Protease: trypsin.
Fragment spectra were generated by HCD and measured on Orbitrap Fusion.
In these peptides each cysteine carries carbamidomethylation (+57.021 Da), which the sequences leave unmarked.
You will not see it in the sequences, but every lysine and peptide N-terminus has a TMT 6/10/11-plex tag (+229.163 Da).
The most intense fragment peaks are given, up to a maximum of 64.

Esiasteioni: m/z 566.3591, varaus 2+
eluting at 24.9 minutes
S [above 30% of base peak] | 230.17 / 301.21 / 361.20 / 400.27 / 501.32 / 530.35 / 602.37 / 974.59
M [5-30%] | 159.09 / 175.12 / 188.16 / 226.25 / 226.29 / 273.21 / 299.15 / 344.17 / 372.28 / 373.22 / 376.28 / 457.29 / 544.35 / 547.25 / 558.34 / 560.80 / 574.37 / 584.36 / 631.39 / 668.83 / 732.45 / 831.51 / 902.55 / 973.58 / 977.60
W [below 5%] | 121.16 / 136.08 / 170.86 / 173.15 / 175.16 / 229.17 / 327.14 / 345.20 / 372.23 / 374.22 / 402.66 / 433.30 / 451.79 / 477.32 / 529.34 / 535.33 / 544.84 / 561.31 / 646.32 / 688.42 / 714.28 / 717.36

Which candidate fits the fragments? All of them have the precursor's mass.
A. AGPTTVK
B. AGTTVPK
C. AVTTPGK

(C)
Totals of matched b and y ions: 3 for A, 3 for B and 10 for C.

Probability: 0.99
Peaks accounted for: whole tag = 230.17, a1 = 273.21, b1 = 301.21, a2 = 372.28, y1 = 376.28, b2 = 400.27, y2 = 433.30, b3 = 501.32, y3 = 530.35, a4 = 574.37, b4-18 = 584.36, b4 = 602.37, y4 = 631.39, y5 = 732.45, y6 = 831.51